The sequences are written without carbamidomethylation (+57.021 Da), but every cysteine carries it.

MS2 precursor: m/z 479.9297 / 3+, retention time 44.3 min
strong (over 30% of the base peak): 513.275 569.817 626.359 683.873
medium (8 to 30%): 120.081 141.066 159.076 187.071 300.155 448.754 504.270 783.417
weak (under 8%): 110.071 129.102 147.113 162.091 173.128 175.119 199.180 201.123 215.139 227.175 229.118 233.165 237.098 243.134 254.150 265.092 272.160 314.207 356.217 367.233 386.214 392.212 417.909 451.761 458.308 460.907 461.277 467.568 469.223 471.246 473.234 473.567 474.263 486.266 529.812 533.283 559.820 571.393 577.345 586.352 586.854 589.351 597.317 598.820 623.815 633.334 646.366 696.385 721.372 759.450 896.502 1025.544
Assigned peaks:
a2 159.076
int. LS-CO 173.128
y1 175.119
b2 187.071
int. IL-CO 199.180
int. LS 201.123
int. LE-CO 215.139
int. IL 227.175
int. DI 229.118
int. LE 243.134
a3 272.160
b3 300.155
int. ILE 356.217
y6++ 392.212
y10+++ 417.909
y7++ 448.754
y3 469.223
int. DILE 471.246
y8-H2O++ 504.270
y8++ 513.275
y9++ 569.817
y4 597.317
y10++ 626.359
y11++ 683.873
y5 696.385
y6 783.417
y7 896.502
y8 1025.544
Interpretation: ADILELSVKYMR 0.99
Modifications: none; Elemental formula: C64H108N16O19S; Precursor mass error: -1.7 ppm; Backbone bonds with an ion: 10 of 11; Measured neutral mass: 1436.767 Da

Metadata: Sample details: run type: standard. Fragmentation: HCD. The sample consists of synthetic peptides.